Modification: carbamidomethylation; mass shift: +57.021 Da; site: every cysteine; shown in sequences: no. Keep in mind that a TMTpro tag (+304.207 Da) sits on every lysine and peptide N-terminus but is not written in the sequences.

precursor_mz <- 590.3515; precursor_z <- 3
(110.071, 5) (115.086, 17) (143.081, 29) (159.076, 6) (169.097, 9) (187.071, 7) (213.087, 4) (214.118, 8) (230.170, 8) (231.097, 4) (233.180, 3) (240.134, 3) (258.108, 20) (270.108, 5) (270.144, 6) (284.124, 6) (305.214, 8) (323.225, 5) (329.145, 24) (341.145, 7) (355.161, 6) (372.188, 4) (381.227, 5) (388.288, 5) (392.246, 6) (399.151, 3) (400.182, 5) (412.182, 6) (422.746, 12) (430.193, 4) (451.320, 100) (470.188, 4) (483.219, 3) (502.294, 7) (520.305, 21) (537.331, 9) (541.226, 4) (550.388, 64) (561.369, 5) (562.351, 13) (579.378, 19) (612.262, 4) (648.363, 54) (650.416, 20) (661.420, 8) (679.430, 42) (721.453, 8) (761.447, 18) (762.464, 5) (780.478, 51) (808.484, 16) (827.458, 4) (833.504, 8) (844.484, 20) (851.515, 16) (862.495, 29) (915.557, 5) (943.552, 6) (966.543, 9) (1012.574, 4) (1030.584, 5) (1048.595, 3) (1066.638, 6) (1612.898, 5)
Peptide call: SQQLTVSAAQK
Chance of being right: 0.99
Not ruled out: none close
Precursor error: -0.7 ppm | Intensity explained: 49% | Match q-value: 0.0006 | Source protein: Ras/Rap GTPase-activating protein SynGAP (Syngap1, Q9QUH6) | Position in protein: 1073-1083 | Organism: Rattus norvegicus | Order not fixed by the main ion series: none
Ion assignments: 115.086 [int. AA-CO], 143.081 [int. AA], 159.076 [int. SA], 305.214 [tag ion], 392.246 [b(1)], 451.320 [y(1)], 502.294 [b(2)-H2O], 520.305 [b(2)], 561.369 [y(2)-H2O], 562.351 [y(2)-NH3], 579.378 [y(2)], 648.363 [b(3)], 650.416 [y(3)], 721.453 [y(4)], 761.447 [b(4)], 808.484 [y(5)], 844.484 [b(5)-H2O], 862.495 [b(5)], 943.552 [b(6)-H2O], 1030.584 [b(7)-H2O], 1048.595 [b(7)]

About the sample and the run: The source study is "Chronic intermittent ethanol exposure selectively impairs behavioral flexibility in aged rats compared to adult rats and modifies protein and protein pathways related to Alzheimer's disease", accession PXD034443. Species sampled: Rattus norvegicus. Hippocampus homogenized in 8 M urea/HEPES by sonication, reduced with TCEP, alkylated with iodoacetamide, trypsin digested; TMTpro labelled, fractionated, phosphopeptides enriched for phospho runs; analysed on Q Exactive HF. Proteins were proteolysed with trypsin. Spectrometer: Q Exactive HF.